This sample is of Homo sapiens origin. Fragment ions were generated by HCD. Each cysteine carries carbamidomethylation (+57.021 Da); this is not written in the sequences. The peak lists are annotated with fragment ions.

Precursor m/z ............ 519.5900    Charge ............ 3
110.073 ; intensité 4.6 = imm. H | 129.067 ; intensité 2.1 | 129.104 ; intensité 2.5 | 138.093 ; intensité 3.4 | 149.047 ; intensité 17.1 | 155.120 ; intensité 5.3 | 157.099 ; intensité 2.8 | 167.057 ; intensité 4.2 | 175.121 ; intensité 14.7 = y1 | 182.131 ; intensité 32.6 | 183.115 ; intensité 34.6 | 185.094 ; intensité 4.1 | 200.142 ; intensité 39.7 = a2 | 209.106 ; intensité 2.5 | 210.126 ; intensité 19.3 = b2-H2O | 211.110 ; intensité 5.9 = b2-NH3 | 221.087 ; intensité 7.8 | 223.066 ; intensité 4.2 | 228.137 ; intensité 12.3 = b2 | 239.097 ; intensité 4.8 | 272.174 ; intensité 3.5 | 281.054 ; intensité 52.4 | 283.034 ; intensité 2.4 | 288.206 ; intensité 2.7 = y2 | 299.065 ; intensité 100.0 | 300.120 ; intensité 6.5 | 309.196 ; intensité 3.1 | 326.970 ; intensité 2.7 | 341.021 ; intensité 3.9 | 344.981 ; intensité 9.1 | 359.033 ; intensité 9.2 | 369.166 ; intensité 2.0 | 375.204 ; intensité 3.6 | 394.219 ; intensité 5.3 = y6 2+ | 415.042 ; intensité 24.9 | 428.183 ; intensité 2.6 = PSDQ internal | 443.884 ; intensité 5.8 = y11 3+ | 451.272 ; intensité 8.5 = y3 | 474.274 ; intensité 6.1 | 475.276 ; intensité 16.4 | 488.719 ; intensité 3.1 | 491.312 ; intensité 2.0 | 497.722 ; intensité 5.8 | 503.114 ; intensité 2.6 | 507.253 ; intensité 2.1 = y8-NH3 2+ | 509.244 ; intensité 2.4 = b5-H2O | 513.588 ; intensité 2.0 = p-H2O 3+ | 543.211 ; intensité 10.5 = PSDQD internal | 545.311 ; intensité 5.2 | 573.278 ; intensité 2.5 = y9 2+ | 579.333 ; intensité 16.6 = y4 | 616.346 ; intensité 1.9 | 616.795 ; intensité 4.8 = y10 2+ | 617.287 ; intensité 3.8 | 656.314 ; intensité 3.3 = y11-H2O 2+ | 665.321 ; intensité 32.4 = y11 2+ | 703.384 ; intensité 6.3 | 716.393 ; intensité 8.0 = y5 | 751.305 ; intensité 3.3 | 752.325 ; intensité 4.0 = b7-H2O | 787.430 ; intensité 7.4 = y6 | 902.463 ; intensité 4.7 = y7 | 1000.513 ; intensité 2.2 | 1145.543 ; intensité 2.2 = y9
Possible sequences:
1. QVPSDQDAHQYLR, probability 0.99
Molecular formula: C66H101N21O23
Calculated monoisotopic mass: 1555.7379 Da
Explained intensity: 35%
Protein match: Testis-specific Y-encoded-like protein 1 (TSPYL1, Q9H0U9)
Observed mass: 1555.748 Da
Order not fixed by the main ion series: Q1-V2, D5-Q6